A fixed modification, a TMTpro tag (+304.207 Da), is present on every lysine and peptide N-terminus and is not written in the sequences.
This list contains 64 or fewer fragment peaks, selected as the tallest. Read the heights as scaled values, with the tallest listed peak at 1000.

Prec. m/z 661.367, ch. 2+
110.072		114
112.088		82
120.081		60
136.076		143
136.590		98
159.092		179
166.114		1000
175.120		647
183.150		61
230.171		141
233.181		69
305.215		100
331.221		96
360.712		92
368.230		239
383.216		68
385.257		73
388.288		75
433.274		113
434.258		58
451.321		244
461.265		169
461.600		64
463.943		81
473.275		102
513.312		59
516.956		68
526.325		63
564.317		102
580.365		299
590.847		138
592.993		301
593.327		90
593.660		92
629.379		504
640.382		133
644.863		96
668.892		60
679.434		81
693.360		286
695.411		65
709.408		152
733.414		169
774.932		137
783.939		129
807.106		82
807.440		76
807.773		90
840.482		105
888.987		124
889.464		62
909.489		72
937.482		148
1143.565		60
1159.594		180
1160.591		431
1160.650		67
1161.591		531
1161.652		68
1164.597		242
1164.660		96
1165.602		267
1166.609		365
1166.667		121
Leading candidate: QMEPFPLR (0.95)
Formula: C54[13C]7H97N13[15N]2O15S
Calculated monoisotopic mass: 1320.7185 Da
Cleavages seen: 5 of 7
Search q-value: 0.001
Measured neutral mass: 1320.719 Da
Stretches of unproven order: P4-F5, P6-L7
Ion assignments:
mz,ion
175.120,y1
629.379,y5
693.360,b3
368.230,y3-NH3
937.482,b5
433.274,b1
564.317,b2
305.215,cleaved tag
112.088,R-NH3 immonium
385.257,y3
909.489,a5
889.464,y7
120.081,F immonium

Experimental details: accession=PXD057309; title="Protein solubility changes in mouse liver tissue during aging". The biological material was derived from Mus musculus. The study examines how protein solubility changes in mouse liver with age, profiling soluble and insoluble (insolubilome) protein fractions. Liver tissue fractions from mice of different ages were TMT 18-plex labelled, pooled and fractionated, so each run holds all conditions. The sample: run type: fraction series; material: liver; fraction: 40. The protease here was trypsin. Instrument: Orbitrap Exploris 480, HCD.